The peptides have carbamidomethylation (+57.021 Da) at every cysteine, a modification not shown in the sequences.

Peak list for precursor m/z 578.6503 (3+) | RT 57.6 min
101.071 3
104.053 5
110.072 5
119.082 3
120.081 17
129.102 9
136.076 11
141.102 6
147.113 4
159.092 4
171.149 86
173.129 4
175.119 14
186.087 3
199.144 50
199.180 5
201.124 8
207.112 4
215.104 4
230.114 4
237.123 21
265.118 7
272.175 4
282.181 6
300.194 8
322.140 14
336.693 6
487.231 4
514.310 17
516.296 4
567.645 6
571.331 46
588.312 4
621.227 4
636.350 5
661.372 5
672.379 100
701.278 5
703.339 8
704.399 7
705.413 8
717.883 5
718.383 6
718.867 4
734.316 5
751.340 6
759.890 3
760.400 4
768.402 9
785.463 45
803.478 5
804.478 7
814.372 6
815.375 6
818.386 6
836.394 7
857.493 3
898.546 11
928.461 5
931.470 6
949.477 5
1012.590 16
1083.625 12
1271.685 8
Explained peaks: [(104.05, "immonium M"), (136.08, "immonium Y"), (171.15, "a2"), (173.13, "VT-CO internal"), (186.09, "AN internal"), (199.14, "b2"), (201.12, "VT internal"), (237.12, "TY-CO internal"), (265.12, "TY internal"), (282.18, "b3-H2O"), (300.19, "b3"), (322.14, "TYG internal"), (336.69, "y6++"), (514.31, "y4"), (571.33, "y5"), (636.35, "y12++"), (672.38, "y6"), (717.88, "y13++"), (718.38, "y13++ M+1"), (759.89, "y14-NH3++"), (768.40, "y14++"), (785.46, "y7"), (818.39, "b8-H2O"), (836.39, "b8"), (898.55, "y8"), (931.47, "b9-H2O"), (949.48, "b9"), (1012.59, "y9"), (1083.63, "y10"), (1271.69, "y12")]
Possible sequences:
1. VVTYGMANLLTGPKRN	99%
PTMs: none
Calculated monoisotopic mass: 1732.9294 Da
Bond coverage: 10 of 15
Protein match: Synaptic vesicle membrane protein VAT-1 homolog (VAT1, Q99536)
Measured neutral mass: 1732.929 Da
Residues whose order the peaks leave open: G5-M6, P13-N16

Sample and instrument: organism=Homo sapiens. Sample conditions: extract: K-GG peptide immunoprecipitation; dose: 5 mg protein input. Fragmentation was carried out by HCD.